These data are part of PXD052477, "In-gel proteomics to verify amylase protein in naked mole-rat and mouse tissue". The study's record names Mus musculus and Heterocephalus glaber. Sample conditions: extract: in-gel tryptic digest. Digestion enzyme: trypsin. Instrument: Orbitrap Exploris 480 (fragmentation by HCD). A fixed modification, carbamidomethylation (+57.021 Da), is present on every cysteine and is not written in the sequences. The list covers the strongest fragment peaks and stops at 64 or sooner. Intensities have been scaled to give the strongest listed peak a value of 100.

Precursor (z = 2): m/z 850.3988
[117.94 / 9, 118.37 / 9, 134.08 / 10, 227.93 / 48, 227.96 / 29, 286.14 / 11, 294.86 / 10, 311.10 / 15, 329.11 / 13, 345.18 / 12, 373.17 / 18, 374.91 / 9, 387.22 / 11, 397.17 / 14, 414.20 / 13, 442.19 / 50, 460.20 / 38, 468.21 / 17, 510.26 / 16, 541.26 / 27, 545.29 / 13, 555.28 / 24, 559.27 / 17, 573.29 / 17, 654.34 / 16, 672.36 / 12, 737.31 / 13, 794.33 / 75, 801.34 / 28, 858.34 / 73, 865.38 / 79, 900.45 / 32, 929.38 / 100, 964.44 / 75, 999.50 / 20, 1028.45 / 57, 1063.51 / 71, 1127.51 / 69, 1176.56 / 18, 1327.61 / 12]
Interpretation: IGDSSIVVAGGM[Oxidation]ESM[Oxidation]SK, probability 99%
Formula: C68H118N18O28S2
Precursor mass error: +1.5 ppm
Intensity explained: 72%
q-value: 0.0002
Fragment matches:
286.14: b3
345.18: a4
373.17: b4
387.22: internal SSIV
442.19: b5-H2O
460.20: b5
468.21: y4
545.29: a6
555.28: b6-H2O
573.29: b6
654.34: b7-H2O
672.36: b7
737.31: y7-CH4SO
794.33: y8-CH4SO
858.34: y8
865.38: y9-CH4SO
929.38: y9
964.44: y10-CH4SO
1028.45: y10
1063.51: y11-CH4SO
1127.51: y11
1327.61: y13